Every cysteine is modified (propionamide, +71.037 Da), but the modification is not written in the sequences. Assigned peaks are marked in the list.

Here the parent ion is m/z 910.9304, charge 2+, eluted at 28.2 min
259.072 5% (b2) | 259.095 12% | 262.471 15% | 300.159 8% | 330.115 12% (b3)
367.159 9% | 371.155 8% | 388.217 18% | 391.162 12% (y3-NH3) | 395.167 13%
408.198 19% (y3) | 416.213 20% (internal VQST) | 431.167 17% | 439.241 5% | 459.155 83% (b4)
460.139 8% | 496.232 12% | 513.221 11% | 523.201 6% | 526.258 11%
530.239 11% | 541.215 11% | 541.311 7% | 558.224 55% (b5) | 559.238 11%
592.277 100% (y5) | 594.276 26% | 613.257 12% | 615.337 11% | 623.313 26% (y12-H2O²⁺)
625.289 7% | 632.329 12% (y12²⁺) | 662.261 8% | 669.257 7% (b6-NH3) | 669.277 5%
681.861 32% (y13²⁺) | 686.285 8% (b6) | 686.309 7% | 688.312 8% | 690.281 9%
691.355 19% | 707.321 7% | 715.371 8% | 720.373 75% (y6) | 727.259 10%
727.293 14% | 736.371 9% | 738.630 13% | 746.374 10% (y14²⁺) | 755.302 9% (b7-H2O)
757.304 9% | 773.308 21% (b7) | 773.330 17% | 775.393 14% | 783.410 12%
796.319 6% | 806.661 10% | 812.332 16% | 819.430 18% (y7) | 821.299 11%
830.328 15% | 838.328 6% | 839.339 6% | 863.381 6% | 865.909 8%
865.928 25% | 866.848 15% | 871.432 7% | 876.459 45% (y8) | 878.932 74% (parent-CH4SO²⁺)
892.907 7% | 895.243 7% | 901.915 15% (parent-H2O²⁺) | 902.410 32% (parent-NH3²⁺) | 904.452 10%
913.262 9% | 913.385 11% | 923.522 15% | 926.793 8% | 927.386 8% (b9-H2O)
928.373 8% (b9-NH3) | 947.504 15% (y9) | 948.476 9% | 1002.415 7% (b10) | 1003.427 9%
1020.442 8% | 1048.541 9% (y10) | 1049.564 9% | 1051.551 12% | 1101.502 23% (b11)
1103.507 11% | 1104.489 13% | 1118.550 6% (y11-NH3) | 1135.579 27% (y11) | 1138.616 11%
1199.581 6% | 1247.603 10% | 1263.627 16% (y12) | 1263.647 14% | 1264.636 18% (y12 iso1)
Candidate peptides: {"(pyro)-QM(ox)AEVQSTAGVKPSCSK": "almost certain"}
Modified residues: cyclisation to pyroglutamate on the N-terminus and oxidation on M2; Calculated mass: 1819.8444 Da; Mass error: +1.0 ppm; Matched intensity: 53%

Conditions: Material from Homo sapiens was analysed. Sample details: material: cerebral cortex; clinical group: chronic traumatic encephalopathy; extract: sarkosyl-insoluble fraction. Digestion: trypsin. Analysis was carried out on timsTOF Pro.